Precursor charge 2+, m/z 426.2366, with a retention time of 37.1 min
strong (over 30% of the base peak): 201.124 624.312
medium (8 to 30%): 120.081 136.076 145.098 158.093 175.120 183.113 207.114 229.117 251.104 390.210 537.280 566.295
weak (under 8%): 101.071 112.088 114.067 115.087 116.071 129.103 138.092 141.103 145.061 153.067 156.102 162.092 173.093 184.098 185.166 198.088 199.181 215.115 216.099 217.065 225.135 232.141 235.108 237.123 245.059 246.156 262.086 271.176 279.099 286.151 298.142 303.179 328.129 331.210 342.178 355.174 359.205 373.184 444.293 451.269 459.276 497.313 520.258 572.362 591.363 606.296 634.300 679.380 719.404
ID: TAIDYIR
Match confidence: near certain
Chemical formula: C38H62N10O12
Monoisotopic mass: 850.4549 Da
Precursor error: +4.4 ppm
Bond coverage: 4 of 6
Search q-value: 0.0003
Assignments: 175.120 = y(1) | 145.098 = a(2) | 158.093 = y(1)-17 | 566.295 = y(4) | 136.076 = imm. Y | 451.269 = y(3) | 679.380 = y(5) | 173.093 = b(2) | 112.088 = imm. R-17 | 271.176 = y(2)-17
Looks chimeric with: DLSFSGAR, charge 2, m/z 426.72; its peaks: 229.117 = b(2) | 246.156 = y(2) | 303.179 = y(3) | 390.210 = y(4) | 537.280 = y(5) | 624.312 = y(6)

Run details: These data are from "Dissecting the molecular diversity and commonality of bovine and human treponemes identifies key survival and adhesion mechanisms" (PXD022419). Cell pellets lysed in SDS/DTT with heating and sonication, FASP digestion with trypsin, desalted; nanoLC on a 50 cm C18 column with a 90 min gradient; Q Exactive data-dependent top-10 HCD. Experimental condition: material: cell pellet. Digestion enzyme: trypsin. The spectra were recorded on Q Exactive.